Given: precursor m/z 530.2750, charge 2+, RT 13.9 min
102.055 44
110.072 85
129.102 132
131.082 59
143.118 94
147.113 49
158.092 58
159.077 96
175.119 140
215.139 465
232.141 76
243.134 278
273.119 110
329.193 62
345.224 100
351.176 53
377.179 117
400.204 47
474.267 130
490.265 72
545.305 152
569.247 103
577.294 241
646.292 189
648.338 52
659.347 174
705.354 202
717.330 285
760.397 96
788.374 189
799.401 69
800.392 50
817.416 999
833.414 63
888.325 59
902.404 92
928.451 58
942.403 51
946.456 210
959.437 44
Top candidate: LEGTNAELGR
Confidence in the match: near certain
Modified residues: none
Formula: C43H74N14O17
Share of listed intensity explained: 60%
Bonds covered: 9 of 9
Taxon: Vibrio cholerae
Order not shown by the fragments: none
Ions assigned:
mz,ion
175.119,y1
232.141,y2
345.224,y3
474.267,y4
545.305,y5
659.347,y6
760.397,y7
817.416,y8
946.456,y9
243.134,b2
158.092,y1-NH3
799.401,y8-H2O
800.392,y8-NH3
400.204,y8-H2O++
928.451,y9-H2O
215.139,a2
131.082,int GT-CO
159.077,int GT
273.119,int GTN
102.055,immonium E

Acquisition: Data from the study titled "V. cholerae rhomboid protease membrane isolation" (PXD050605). Sample: Vibrio cholerae O1 biovar El Tor str. N16961. Cells lysed by French Press, membranes pelleted by ultracentrifugation, SDS-PAGE gel cut into 10 bands, in-gel trypsin digestion, nanoLC-MS/MS on Orbitrap Fusion Lumos, data-dependent acquisition. Conditions of this sample: strain: N16961; material: membrane fraction; fraction: gel band 10. Digestion was done with trypsin. The measurements were made on Orbitrap Fusion Lumos.